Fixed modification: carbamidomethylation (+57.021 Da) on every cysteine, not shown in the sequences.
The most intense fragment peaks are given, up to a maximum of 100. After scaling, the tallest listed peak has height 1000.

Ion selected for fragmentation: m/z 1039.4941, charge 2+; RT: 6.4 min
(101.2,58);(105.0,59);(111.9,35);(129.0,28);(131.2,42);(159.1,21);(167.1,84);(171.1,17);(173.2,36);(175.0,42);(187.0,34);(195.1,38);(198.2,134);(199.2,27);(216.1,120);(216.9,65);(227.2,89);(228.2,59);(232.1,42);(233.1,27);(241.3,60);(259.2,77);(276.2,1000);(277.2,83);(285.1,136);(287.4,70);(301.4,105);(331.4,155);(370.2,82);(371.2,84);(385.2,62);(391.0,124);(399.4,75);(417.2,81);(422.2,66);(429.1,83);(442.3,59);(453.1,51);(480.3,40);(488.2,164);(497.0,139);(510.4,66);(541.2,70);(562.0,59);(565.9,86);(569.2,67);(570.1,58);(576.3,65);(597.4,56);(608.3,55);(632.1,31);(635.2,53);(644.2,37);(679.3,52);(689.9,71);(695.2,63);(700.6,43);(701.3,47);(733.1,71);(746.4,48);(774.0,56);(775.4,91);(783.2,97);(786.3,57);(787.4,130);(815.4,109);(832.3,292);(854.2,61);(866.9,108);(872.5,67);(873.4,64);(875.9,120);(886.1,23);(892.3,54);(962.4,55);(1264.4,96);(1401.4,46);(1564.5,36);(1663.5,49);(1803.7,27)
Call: LSQSVYHGASSEGSLSPDTR
P(correct): 99%
Other contenders: none close
Modified residues: none; Chemical formula: C86H136N26O34; Theoretical neutral mass: 2076.9712 Da; Precursor mass error: +1.2 ppm; Share of listed intensity explained: 36%; Precursor neutral mass: 2076.974 Da
Ion assignments: 173.2: a2+ | 175.0: y1+ | 259.2: y2-NH3+ | 276.2: y2+ | 391.0: y3+ | 488.2: y4+ | 775.4: y7+ | 787.4: a7+ | 815.4: b7+ | 832.3: y8+ or y16++ | 866.9: y17-H2O++ or y17-NH3++ | 872.5: b8+ | 875.9: y17++

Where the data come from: The proteins had been digested by trypsin. Measured on Orbitrap Fusion Lumos. Fragments were measured at unit resolution, so match them within 0.5 m/z.